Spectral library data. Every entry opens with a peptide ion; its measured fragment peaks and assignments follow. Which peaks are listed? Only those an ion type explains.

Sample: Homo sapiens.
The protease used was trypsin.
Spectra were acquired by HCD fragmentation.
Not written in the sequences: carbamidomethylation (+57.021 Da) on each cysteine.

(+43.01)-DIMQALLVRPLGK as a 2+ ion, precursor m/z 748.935
• 129.102[123] <y1-H2O>
• 147.113[86] <y1>
• 200.103[62] <internal QA>
• 204.134[104] <y2>
• 244.129[116] <a2>
• 260.106[308] <internal MQ>
• 272.124[890] <b2>
• 313.187[49] <internal QAL>
• 331.143[143] <internal MQA>
• 373.191[76] <internal IMQ>
• 375.169[49] <a3>
• 403.164[477] <b3>
• 414.271[198] <y4>
• 482.344[51] <internal LLVR>
• 531.223[204] <b4>
• 553.344[63] <y5-NH3>
• 570.371[267] <y5>
• 602.260[392] <b5>
• 613.375[58] <y11^2>
• 669.440[397] <y6>
• 715.343[49] <b6>
• 782.524[709] <y7>
• 895.609[725] <y8>
• 966.647[1000] <y9>
• 1077.678[224] <y10-NH3>
• 1094.704[698] <y10>
• 1225.744[250] <y11>
Confidence: 99%